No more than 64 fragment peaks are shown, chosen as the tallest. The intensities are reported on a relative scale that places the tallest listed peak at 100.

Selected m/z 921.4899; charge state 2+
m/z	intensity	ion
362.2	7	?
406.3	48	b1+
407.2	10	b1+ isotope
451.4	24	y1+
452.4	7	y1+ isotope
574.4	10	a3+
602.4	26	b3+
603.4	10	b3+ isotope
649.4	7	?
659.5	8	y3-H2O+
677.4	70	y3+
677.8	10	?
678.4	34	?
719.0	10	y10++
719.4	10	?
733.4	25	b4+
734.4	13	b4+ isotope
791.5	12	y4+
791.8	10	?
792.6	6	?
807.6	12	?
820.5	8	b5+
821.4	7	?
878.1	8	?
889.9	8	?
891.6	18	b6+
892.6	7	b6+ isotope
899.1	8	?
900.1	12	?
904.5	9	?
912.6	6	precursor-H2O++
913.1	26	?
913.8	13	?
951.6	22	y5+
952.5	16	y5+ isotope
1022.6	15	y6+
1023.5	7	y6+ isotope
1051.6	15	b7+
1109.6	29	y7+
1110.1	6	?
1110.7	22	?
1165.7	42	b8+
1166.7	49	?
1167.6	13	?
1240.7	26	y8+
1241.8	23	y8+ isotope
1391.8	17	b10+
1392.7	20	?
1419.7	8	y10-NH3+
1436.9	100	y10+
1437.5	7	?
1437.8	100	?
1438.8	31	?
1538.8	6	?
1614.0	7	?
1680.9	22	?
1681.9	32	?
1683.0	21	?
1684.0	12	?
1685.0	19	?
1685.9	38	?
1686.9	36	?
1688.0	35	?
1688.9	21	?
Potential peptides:
1) [TMTpro]-TPVMSAC[Carbamidomethyl]NPEK[TMTpro]: confident
Mods: a TMTpro tag on the N-terminus, carbamidomethylation on C7 and a TMTpro tag on K11; Calculated monoisotopic mass: 1840.9672 Da; Intensity explained: 48%; Backbone bonds with an ion: 8 of 10; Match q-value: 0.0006; Protein: Uncharacterized protein (LOC709999, A0A1D5R6E7); Taxon: Macaca mulatta; Stretches of unproven order: P2-V3, P9-E10

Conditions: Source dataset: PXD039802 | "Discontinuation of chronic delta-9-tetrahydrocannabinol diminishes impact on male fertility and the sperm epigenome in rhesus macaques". organism=Macaca mulatta. The sample: run type: fraction series; material: seminal fluid; mixed conditions: pre-THC, moderate THC, heavy THC and post-discontinuation samples plus pooled reference. Proteins were cut into peptides with trypsin. Acquisition instrument: Orbitrap Fusion. MS2 resolution: low (0.5 m/z tolerance).